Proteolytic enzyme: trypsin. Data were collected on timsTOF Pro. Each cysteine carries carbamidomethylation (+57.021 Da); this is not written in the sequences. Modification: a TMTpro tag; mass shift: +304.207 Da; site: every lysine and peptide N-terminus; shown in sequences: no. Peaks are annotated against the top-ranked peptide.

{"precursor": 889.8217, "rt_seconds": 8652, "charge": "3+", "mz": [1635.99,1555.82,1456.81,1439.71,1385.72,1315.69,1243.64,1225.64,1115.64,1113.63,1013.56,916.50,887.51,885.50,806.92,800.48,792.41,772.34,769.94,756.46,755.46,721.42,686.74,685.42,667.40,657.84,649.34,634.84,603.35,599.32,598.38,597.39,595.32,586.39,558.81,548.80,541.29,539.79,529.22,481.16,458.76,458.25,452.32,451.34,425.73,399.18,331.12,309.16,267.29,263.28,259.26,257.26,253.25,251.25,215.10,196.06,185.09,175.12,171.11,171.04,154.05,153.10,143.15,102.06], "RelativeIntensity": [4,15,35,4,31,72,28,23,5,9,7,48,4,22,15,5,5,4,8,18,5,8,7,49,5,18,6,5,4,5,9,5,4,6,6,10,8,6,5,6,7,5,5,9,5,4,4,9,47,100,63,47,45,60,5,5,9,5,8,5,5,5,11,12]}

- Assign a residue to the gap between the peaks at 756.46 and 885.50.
  The gap equals 129.04 and corresponds to glutamate (E), which has a residue mass of 129.04.

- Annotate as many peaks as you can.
  598.38  y2 +FK
685.42  y3 +S
756.46  y4 +A
885.50  y5 +E
586.39  b3 +API
916.50  b6 +TND
1013.56  b7 +P
1243.64  b9 +TE
1385.72  b11 +AA
1555.82  b13 +AV
667.40  y3-H2O
1225.64  b9-H2O
1439.71  b12-NH3

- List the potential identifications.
  #1 APITNDPTEAAAVGAVEASFK (0.99)

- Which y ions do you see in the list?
  y2, y3, y4 and y5.

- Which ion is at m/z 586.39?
  m/z: 586.39 | Ion: b3 | Description: the first 3 residues (API), charge 1+

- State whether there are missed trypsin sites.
  No missed cleavages.